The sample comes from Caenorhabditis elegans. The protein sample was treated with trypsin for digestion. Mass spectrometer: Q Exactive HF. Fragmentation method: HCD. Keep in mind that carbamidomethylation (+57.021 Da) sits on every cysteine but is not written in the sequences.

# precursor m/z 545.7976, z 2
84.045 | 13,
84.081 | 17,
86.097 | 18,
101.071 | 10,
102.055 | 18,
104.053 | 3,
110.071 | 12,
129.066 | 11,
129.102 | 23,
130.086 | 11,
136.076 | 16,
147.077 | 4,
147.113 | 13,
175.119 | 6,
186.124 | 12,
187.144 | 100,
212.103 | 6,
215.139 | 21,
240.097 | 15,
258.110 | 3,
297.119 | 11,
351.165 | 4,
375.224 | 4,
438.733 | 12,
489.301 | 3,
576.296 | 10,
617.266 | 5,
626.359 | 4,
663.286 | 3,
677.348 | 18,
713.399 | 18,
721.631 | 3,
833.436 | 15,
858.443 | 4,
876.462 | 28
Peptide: TIYSHTQIK, very high
Molecular formula: C49H79N13O15
Theoretical neutral mass: 1089.5819 Da
Mass error: -1.1 ppm
Backbone bonds with an ion: 5 of 8
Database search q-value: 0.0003
Protein match: Acetyl-CoA carboxylase (pod-2, H2L0M0)
Precursor neutral mass: 1089.581 Da
Residues whose order the peaks leave open: T1-I2, T6-I8
Peak labels:
147.11: y1
489.30: y4
626.36: y5
713.40: y6
876.46: y7
438.73: y7^2
215.14: b2
129.10: y1-18
130.09: y1-17
858.44: y7-18
187.14: a2
84.05: Q-17 immonium
84.08: K-17 immonium
86.10: L/I immonium
101.07: Q immonium
110.07: H immonium
136.08: Y immonium
Likely interfering peptide: EQGVTSNLDK/2 at m/z 545.77, with b2 258.11, y3 375.22, y5 576.30, y6 677.35, y8 833.44